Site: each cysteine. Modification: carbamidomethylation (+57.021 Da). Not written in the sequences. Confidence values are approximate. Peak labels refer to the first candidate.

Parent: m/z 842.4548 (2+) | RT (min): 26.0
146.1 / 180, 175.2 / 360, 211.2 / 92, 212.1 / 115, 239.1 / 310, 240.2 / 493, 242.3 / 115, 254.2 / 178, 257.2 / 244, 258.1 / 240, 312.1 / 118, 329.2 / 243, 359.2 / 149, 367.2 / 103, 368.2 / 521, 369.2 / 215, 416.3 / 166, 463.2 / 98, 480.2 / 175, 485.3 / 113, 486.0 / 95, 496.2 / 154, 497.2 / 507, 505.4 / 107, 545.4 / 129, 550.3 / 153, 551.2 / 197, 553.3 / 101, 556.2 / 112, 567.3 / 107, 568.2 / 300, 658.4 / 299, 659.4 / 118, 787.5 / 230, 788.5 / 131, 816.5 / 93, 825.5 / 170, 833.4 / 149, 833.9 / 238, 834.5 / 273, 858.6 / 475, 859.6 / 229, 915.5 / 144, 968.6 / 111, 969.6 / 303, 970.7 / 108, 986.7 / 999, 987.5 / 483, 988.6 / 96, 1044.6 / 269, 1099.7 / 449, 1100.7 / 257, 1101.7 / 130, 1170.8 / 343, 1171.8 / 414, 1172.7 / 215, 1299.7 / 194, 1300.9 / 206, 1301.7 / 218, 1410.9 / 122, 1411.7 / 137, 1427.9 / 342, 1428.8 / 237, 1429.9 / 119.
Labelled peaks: y8 (986.7), b3-NH3 (368.2), b4-NH3 (497.2), b2-NH3 (240.2), y8 isotope (987.5), y7 (858.6), y9 (1099.7), y1 (175.2), y10 (1170.8), y12 (1427.9), b2-H2O (239.1), y8-NH3 (969.6), b5-NH3 (568.2), y5 (658.4), y9 isotope (1100.7), b2 (257.2), y12 isotope (1428.8), y6 (787.5), y7 isotope (859.6), y11 (1299.7), y3 (416.3), prec-H2O++ (833.4), y6 isotope (788.5), y4 (545.4), y12-NH3 (1410.9), y5 isotope (659.4), y8-H2O (968.6), y8-NH3 isotope (970.7), b5-H2O (567.3), b3-H2O (367.2)
Match: QQQEAIQAELELKR (near certain)
Theoretical neutral mass: 1682.8951 Da; Mass error: -0.1 ppm; Intensity explained: 61%; Cleavages seen: 11 of 13; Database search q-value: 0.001; From protein: PWI domain-containing protein (CHLRE_16g678050v5, A0A2K3CV89); Residues: 141-154; Taxon: Chlamydomonas reinhardtii; Precursor neutral mass: 1682.895 Da; Order not fixed by the main ion series: L12-K13

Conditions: Sample species: Chlamydomonas reinhardtii. Affinity purification-mass spectrometry of Venus-3xFLAG-tagged chloroplast proteins in Chlamydomonas reinhardtii was used to map chloroplast protein-protein interactions. Each tagged bait line was purified twice from independently grown cultures, and co-purifying proteins were identified by LC-MS/MS. The sample: material: cells; genotype: expressing Venus-3xFLAG-tagged chloroplast protein; treatment: anti-FLAG affinity purification; medium: TP medium, air bubbling, 150 umol photons m-2 s-1 light; extract: FLAG pull-down eluate, in-gel tryptic digest. Protease for the digest: trypsin. For these measurements the instrument was Orbitrap Fusion Lumos. Low-resolution MS/MS; allow 0.5 m/z on fragment masses.